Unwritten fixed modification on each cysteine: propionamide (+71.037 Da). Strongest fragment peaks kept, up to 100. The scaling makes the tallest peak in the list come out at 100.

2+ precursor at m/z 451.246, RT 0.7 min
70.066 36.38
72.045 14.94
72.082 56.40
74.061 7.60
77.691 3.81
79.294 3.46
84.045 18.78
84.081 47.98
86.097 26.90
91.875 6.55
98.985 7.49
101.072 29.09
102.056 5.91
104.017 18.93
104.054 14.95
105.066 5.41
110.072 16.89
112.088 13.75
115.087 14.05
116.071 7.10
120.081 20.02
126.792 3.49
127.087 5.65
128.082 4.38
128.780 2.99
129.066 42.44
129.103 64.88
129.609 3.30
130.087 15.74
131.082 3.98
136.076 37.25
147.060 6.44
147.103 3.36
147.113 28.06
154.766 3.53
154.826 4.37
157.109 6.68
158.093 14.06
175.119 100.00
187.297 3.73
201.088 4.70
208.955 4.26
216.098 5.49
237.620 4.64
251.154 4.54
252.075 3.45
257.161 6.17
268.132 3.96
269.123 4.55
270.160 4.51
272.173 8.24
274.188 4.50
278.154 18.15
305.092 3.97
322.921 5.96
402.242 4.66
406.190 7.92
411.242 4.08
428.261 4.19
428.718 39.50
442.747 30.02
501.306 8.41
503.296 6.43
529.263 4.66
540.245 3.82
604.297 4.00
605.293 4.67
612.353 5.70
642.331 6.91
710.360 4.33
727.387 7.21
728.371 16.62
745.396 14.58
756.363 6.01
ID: RDEKTPR, moderate
Precursor neutral mass: 900.477 Da
Explained peaks: y1 175.119, y2 272.173, y4 501.306, y6 745.396, b4 529.263, b6 727.387, y1-H2O 157.109, y1-NH3 158.093, y5-H2O 612.353, y6-NH3 728.371, b6-NH3 710.360, imm(P) 70.066, imm(T) 74.061, imm(E-H2O) 84.045, imm(K-NH3) 84.081, imm(E) 102.056, imm(R-NH3) 112.088

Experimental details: Sample organism: Homo sapiens. For digestion, trypsin was used. Fragmentation was carried out by HCD, with Q Exactive HF as the instrument.